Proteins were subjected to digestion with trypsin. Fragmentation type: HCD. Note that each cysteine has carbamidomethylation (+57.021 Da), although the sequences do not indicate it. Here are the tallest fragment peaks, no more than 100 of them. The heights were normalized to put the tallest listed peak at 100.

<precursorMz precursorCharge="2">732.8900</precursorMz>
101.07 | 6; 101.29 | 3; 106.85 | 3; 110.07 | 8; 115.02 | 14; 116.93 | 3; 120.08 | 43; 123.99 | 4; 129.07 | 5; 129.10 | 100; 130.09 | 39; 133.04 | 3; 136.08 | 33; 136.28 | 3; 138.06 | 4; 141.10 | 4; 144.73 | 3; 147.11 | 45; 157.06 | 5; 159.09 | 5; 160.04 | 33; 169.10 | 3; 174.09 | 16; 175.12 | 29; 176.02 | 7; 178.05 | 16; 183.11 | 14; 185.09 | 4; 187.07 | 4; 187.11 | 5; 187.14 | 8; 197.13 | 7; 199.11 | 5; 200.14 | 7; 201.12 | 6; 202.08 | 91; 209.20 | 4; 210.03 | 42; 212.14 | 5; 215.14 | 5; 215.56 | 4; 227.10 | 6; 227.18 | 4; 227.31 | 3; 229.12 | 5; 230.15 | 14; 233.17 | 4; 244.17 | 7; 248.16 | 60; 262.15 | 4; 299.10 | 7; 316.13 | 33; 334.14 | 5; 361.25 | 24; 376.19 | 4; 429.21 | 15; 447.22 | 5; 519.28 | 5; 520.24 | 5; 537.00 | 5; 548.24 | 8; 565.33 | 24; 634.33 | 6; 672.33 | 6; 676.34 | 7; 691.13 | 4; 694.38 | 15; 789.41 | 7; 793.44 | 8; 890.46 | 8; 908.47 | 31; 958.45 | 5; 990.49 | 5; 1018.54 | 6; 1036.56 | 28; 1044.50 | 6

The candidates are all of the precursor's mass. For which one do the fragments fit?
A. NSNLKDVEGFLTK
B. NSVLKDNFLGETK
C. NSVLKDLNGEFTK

Answer: A (NSNLKDVEGFLTK).

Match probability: 0.99
Ions assigned: F immonium = 120.08, y1-H2O = 129.10, y1-NH3 = 130.09, y1 = 147.11, a2 = 174.09, internal-EG = 187.07, internal-LT-CO = 187.14, internal-LT-H2O = 197.13, internal-VE-CO = 201.12, b2 = 202.08, internal-LT = 215.14, internal-VE = 229.12, y2-H2O = 230.15, y2 = 248.16, b3-NH3 = 299.10, b3 = 316.13, internal-EGF = 334.14, y3 = 361.25, b4 = 429.21, y5 = 565.33, b6 = 672.33, y6 = 694.38, y7 = 793.44, y8-H2O = 890.46, y8 = 908.47, y9-H2O = 1018.54, y9 = 1036.56